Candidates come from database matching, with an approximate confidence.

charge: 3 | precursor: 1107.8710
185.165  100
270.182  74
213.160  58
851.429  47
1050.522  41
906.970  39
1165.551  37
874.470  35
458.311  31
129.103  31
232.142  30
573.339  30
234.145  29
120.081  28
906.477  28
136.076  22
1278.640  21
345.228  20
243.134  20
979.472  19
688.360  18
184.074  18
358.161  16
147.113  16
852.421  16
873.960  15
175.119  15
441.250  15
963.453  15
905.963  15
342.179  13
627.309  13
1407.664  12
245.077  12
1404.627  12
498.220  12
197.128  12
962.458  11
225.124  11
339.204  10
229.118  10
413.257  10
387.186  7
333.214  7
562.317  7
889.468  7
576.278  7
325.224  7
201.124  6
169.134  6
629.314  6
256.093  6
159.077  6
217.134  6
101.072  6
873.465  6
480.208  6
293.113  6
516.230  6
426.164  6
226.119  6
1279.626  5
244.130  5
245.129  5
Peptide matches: {"VLGTDELFDYLDKYEIELDAQYDDILGR": "high"}
PTMs: none | Calculated mass: 3320.5976 Da | Share of listed intensity explained: 62% | Bond coverage: 14 of 27 | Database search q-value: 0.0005 | Neutral mass: 3320.591 Da | Stretches of unproven order: V1-L2, T4-I16
Fragment matches:
185.165  100 a2
270.182  74 b3
213.160  58 b2
851.429  47 y7
1050.522  41 y9
906.970  39 ?
1165.551  37 y10
874.470  35 ?
458.311  31 y4
129.103  31 ?
232.142  30 y2
573.339  30 y5
234.145  29 ?
120.081  28 imm. F
906.477  28 ?
136.076  22 imm. Y
1278.640  21 y11
345.228  20 y3
243.134  20 int. EL
979.472  19 y8
688.360  18 y6
184.074  18 ?
358.161  16 int. DEL
147.113  16 ?
852.421  16 ?
873.960  15 ?
175.119  15 y1
441.250  15 ?
963.453  15 ?
905.963  15 ?
342.179  13 ?
627.309  13 ?
1407.664  12 y12
245.077  12 int. DE
1404.627  12 ?
498.220  12 ?
197.128  12 ?
962.458  11 y8-NH3
225.124  11 int. EL-H2O
339.204  10 ?
229.118  10 int. LD
413.257  10 ?
387.186  7 int. LGTD
333.214  7 ?
562.317  7 ?
889.468  7 ?
576.278  7 ?
325.224  7 ?
201.124  6 int. LD-CO
169.134  6 ?
629.314  6 ?
256.093  6 ?
159.077  6 int. GT
217.134  6 ?
101.072  6 imm. Q
873.465  6 ?
480.208  6 ?
293.113  6 int. YE
516.230  6 ?
426.164  6 int. FDY
226.119  6 ?
1279.626  5 ?
244.130  5 int. DK
245.129  5 ?

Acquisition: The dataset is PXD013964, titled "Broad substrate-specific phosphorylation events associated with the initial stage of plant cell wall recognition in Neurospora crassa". Sampled organism(s): Neurospora crassa. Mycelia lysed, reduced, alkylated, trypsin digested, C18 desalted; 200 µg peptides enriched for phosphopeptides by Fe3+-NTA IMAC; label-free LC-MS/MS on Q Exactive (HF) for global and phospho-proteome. Conditions of this sample: strain: FGSC 2489; genotype: wild type; medium: Vogel's salts, pre-grown on 2% sucrose; treatment: D-xylose; dose: 2 mM; time: 2 minute. The protease here was trypsin.